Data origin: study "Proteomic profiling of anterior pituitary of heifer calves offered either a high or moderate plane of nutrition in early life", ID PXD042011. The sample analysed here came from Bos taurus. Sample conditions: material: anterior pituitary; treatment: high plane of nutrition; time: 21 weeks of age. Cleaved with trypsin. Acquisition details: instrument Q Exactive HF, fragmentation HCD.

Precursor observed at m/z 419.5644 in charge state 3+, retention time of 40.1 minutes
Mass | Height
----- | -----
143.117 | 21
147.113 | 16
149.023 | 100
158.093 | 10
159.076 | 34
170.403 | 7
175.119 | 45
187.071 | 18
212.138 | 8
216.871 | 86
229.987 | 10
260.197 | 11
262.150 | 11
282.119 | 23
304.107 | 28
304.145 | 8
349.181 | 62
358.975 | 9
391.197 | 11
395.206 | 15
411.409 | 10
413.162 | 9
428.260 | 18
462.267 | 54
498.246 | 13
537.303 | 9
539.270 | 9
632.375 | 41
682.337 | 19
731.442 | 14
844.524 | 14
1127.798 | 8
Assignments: 158.093 y1-NH3, 175.119 y1, 262.150 y2, 282.119 int(GSH), 349.181 y3, 395.206 int(GSHL), 413.162 b4, 462.267 y4, 632.375 y6, 682.337 b7, 731.442 y7, 844.524 y8
Candidates: {"MGSHLVGIISSR": "99%"}
Modifications: none
Molecular formula: C53H93N17O16S
Calculated mass: 1255.6707 Da
Cleavages seen: 8 of 11
Species: Bos taurus
Measured neutral mass: 1255.671 Da